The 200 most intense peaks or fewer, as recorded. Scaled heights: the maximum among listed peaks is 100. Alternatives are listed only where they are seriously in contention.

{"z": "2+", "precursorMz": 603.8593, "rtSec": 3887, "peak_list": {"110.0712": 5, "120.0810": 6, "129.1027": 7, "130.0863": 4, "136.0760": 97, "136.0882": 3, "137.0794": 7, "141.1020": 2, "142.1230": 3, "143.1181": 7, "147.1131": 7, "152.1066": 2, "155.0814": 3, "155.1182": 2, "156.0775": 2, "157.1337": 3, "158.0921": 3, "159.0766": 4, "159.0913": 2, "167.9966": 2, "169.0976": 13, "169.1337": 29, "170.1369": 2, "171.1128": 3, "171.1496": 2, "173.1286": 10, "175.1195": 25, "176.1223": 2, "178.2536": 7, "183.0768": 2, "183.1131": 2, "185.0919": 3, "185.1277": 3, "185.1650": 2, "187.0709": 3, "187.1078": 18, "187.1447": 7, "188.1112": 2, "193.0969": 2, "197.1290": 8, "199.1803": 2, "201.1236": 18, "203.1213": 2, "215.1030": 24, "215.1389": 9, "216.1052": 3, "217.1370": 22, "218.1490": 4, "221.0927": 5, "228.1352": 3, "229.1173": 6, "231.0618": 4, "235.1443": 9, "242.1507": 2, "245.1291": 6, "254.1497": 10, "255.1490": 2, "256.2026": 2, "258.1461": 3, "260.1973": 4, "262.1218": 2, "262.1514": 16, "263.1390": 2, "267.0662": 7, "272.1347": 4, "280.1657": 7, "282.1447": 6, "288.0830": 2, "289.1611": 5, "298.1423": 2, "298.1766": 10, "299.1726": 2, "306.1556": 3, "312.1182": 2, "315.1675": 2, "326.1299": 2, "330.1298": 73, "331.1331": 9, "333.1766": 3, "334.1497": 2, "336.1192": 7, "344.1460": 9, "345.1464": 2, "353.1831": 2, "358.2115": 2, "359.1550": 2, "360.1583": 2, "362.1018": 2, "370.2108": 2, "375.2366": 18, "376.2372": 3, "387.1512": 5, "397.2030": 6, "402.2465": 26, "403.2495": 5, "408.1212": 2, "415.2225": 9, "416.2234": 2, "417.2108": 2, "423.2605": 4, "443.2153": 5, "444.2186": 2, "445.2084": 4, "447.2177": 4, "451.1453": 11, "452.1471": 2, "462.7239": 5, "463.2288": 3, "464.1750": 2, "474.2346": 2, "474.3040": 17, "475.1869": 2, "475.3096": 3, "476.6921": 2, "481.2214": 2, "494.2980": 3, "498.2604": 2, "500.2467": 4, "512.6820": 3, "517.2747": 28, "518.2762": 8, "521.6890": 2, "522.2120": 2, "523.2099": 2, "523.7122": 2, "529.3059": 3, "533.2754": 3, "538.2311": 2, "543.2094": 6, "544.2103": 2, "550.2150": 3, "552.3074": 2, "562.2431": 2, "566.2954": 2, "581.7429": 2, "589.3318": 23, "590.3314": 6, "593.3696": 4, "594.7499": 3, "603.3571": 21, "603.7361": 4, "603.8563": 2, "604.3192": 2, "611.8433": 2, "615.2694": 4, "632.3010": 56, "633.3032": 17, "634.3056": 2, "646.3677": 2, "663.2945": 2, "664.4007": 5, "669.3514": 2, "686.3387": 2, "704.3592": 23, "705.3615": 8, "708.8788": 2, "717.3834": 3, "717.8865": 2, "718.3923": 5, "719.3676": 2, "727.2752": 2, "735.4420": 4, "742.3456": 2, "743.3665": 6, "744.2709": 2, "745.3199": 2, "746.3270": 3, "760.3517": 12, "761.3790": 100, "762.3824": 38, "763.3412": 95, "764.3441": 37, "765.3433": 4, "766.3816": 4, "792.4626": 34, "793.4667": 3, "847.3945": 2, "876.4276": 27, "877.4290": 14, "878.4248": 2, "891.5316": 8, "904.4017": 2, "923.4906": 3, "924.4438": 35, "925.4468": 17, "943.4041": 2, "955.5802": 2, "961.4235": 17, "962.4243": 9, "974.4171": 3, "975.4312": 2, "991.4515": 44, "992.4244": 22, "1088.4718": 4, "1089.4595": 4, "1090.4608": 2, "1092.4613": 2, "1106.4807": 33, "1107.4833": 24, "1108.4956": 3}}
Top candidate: LTTVGAAVAYIK, confident
Elemental formula: C56H95N13O16 | Monoisotopic mass: 1205.7020 Da | Error: +1.7 ppm | Intensity explained: 13% | Backbone bonds with an ion: 10 of 11
Identified fragments:
- 147.1131: y1
- 260.1973: y2
- 423.2605: y3
- 494.2980: y4
- 593.3696: y5
- 664.4007: y6
- 735.4420: y7
- 792.4626: y8
- 891.5316: y9
- 215.1389: b2
- 129.1027: y1-H2O
- 130.0863: y1-NH3
- 197.1290: b2-H2O
- 298.1766: b3-H2O
- 187.1447: a2
- 603.8563: parent++
- 136.0760: imm(Y)
- 137.0794: imm(Y) isotope
- 793.4667: y8 isotope
Further peaks fit a co-eluting peptide: VDDLMDDLNR (2+), giving y1 175.1195, b2 215.1030, y2 289.1611, b3 330.1298, y3 402.2465, b4 443.2153, y4 517.2747, y5 632.3010, y6 763.3412, y7 876.4276, y8 991.4515, y9 1106.4807

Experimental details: Taxon: Moorella thermoacetica ATCC 39073. The sample: strain: ATCC 39073. Peptides were produced with trypsin as the protease. Instrument: Orbitrap Fusion Lumos, HCD.